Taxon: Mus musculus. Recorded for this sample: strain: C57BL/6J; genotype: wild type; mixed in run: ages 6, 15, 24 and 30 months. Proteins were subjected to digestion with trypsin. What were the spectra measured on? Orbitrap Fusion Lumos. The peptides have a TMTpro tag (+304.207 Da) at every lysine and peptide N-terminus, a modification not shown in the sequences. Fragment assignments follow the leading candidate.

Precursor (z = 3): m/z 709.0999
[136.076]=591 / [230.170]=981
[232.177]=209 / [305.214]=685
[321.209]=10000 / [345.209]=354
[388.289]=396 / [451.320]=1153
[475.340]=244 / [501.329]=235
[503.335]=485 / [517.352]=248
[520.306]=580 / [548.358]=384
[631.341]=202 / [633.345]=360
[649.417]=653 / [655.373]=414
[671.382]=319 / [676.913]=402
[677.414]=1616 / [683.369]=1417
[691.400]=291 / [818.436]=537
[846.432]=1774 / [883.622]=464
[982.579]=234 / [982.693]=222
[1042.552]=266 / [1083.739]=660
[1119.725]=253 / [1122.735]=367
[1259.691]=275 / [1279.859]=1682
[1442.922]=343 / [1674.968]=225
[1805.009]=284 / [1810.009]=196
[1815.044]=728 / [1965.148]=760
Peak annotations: b5 (846.432), y6 (1279.859), b4 (683.369), y1 (451.320), cleaved tag (305.214), y4 (1083.739), imm. Y (136.076), b3 (520.306), a5 (818.436), y2 (883.622), a4 (655.373), y7 (1442.922), b7 (1042.552), b10 (1674.968), y3 (982.693)
Interpretation: GGTYYPVTVKK, 99%
Mods: only the fixed ones | Elemental formula: C81[13C]21H164N16[15N]6O25 | Theoretical neutral mass: 2124.2765 Da | Matched intensity: 35% | Backbone bonds with an ion: 7 of 10 | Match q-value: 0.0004 | Protein: Methylcrotonoyl-CoA carboxylase beta chain, mitochondrial (Mccc2, Q3ULD5) | Protein positions: 142-152 | Residues whose order the peaks leave open: G1-T3, P6-V7